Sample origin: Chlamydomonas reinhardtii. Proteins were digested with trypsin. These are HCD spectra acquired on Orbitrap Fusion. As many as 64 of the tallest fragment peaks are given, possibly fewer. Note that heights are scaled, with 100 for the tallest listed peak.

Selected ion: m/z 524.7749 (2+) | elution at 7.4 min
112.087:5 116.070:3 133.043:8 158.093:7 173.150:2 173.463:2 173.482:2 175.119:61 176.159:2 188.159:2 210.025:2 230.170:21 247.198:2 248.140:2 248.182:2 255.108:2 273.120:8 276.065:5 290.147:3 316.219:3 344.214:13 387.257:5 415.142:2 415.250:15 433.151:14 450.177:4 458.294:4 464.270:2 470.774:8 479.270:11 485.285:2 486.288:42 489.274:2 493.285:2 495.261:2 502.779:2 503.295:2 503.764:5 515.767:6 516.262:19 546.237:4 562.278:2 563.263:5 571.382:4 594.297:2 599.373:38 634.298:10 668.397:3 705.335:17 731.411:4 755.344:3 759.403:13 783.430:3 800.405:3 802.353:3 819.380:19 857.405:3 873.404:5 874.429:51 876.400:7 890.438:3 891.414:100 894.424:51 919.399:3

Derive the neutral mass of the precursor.
1047.535 Da. Working: subtract the proton mass 1.00728 from the m/z, then multiply by 2.

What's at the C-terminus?
Arginine, written R.

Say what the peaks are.
175.119 is y1 +R, 290.147 is y2 +D, 450.177 is y3 +C(+57.02), 563.263 is y4 +L, 634.298 is y5 +A, 705.335 is y6 +A, 344.214 is b1 +(+229.16)-N, 415.250 is b2 +A, 486.288 is b3 +A, 599.373 is b4 +L, 759.403 is b5 +C(+57.02), 874.429 is b6 +D, 158.093 is y1-NH3, 273.120 is y2-NH3, 433.151 is y3-NH3, 546.237 is y4-NH3, 857.405 is b6-NH3, 316.219 is a1, 387.257 is a2, 458.294 is a3, 731.411 is a5, 515.767 is parent-H2O^2+, 516.262 is parent-NH3^2+, 276.065 is int. C(+57.02)D, 112.087 is R-NH3 immonium, 133.043 is C(cam) immonium, 230.170 is tag ion

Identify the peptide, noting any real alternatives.
1. (+229.16)-NAALC(+57.02)DR | confident, 99%

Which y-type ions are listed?
y1, y2, y3, y4, y5 and y6.

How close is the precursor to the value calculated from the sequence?
Against the calculated m/z of 524.7740, the error is +1.7 ppm.